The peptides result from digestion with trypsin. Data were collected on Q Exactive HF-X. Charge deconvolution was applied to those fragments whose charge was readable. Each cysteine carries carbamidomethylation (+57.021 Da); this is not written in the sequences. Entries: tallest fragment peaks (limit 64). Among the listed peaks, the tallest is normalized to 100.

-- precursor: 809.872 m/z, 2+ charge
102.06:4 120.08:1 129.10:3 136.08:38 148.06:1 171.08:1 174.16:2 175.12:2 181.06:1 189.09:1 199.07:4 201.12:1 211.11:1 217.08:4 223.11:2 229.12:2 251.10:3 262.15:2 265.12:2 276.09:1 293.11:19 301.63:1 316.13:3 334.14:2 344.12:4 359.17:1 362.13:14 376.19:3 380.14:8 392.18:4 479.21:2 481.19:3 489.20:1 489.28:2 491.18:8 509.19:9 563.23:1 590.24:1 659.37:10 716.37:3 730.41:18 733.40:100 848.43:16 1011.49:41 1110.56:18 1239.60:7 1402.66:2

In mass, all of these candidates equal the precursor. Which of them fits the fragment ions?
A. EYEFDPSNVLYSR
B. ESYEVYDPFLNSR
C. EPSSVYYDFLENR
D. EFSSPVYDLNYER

ESYEVYDPFLNSR, option B.

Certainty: 99%
Annotation:
102.06,a1
120.08,imm F
136.08,imm Y
175.12,y1
189.09,a2
199.07,b2-18
201.12,internal EV-28
211.11,internal EV-18
217.08,b2
223.11,internal SY-28
229.12,internal EV
251.10,internal SY
262.15,y2
265.12,internal YE-28
293.11,internal YE
359.17,y3-17
362.13,b3-18
376.19,y3
380.14,b3
392.18,internal YEV
479.21,internal SYEV
481.19,a4
489.28,y4
491.18,b4-18
509.19,b4
590.24,b5-18
716.37,y6-17
733.40,y6
848.43,y7
1011.49,y8
1110.56,y9
1239.60,y10
1402.66,y11